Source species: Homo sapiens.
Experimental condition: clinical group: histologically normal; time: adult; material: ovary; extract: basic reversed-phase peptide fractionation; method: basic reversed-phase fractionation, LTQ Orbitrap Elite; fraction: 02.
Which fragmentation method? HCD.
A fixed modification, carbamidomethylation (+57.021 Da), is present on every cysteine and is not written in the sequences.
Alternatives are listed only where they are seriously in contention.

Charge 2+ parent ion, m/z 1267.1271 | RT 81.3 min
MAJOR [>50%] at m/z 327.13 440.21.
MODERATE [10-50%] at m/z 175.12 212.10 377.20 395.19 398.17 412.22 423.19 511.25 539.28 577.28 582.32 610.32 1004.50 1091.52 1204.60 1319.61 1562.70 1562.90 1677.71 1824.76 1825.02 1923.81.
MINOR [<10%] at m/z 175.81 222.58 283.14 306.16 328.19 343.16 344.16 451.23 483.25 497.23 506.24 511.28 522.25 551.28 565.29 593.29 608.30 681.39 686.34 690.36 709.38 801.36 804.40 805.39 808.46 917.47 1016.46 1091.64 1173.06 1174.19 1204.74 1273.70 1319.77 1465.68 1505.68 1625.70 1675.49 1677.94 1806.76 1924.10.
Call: VAPNDLVFDGWDISSLNLAEAMR
Chance of being right: 90%
Next best: none
Modifications: none
Theoretical neutral mass: 2532.2319 Da
Mass error: +3.1 ppm
Matched intensity: 14%
Bonds covered: 10 of 22
From protein: Inositol-3-phosphate synthase 1 (ISYNA1, Q9NPH2)
Neutral mass: 2532.240 Da
Stretches of unproven order: V1-D5, F8-L16
Annotation:
- 175.12: y1
- 306.16: y2
- 377.20: y3
- 506.24: y4
- 577.28: y5
- 690.36: y6
- 804.40: y7
- 497.23: b5
- 610.32: b6
- 709.38: b7
- 1173.06: y21-H2O++
- 593.29: b6-NH3
- 582.32: a6